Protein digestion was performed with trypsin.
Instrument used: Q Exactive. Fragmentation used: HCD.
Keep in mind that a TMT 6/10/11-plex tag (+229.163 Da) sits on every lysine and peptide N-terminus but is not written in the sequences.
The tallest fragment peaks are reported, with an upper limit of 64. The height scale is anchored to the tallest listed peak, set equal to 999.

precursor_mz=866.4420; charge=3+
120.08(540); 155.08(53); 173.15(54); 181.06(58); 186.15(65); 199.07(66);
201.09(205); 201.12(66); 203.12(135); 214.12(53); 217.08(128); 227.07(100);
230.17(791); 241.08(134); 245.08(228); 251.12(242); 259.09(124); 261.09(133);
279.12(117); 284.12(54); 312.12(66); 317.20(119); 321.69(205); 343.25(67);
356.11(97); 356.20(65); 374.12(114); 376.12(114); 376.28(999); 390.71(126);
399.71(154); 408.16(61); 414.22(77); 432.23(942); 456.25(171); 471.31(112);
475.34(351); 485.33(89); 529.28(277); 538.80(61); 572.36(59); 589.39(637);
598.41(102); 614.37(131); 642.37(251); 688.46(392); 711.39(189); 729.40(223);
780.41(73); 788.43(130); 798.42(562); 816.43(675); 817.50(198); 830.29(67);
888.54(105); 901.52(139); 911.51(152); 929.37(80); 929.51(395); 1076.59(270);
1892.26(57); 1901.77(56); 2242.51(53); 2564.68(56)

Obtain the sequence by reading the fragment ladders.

A precursor at m/z 866.4420 with charge 3+ means a neutral mass of 2596.304 Da.

Take water plus a proton (19.018) as the start and read the y series from the C-terminus:
y1 376.28: +357.26 = K(+229.16)
y2 475.34: +99.06 = V
y3 589.39: +114.05 = N
y4 688.46: +99.07 = V
y5 817.50: +129.04 = E
y6 888.54: +71.04 = A
Last y ion to whole peptide (MH+): 1708.77 = a gap (residues unknown)

b series from the N-terminal end, starting value H+ (1.007):
b1 317.20: +316.19 = S with the terminal +229.16
b2 432.23: +115.03 = D
b3 529.28: +97.05 = P
b4 642.37: +113.09 = L/I
b5 729.40: +87.03 = S
b6 816.43: +87.03 = S
b7 929.51: +113.08 = L/I
b8 1076.59: +147.08 = F

b 1076.59 plus y 888.54 differs from the neutral mass plus two protons by 633.19 = a gap (residues unknown)

Result: SDPLSSLF[gap 633.19]AEVNVK, incomplete where a mass is shown. Each L may be isoleucine.

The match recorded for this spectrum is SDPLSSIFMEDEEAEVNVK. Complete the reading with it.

633.19: MEDEE, 633.195 by calculation
Its calculated mass is 2596.298 Da, and the precursor gives 2596.304.

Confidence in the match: 99%
Fragment annotation:
mz,ion
120.08,imm(F)
201.09,internal EA
201.12,internal LS
214.12,internal VN
217.08,internal ED-CO
227.07,internal ED-H2O
230.17,intact tag
241.08,internal EE-H2O
245.08,internal ED
251.12,internal FM-CO
259.09,internal EE
261.09,internal ME
279.12,internal FM
317.20,b1
356.11,internal EDE-H2O
374.12,internal EDE
376.12,internal MED
376.28,y1
408.16,internal FME
414.22,b2-H2O
432.23,b2
475.34,y2
529.28,b3
572.36,y3-NH3
589.39,y3
614.37,a4
642.37,b4
688.46,y4
711.39,b5-H2O
729.40,b5
788.43,a6
798.42,b6-H2O
816.43,b6
817.50,y5
888.54,y6
901.52,a7
911.51,b7-H2O
929.51,b7
1076.59,b8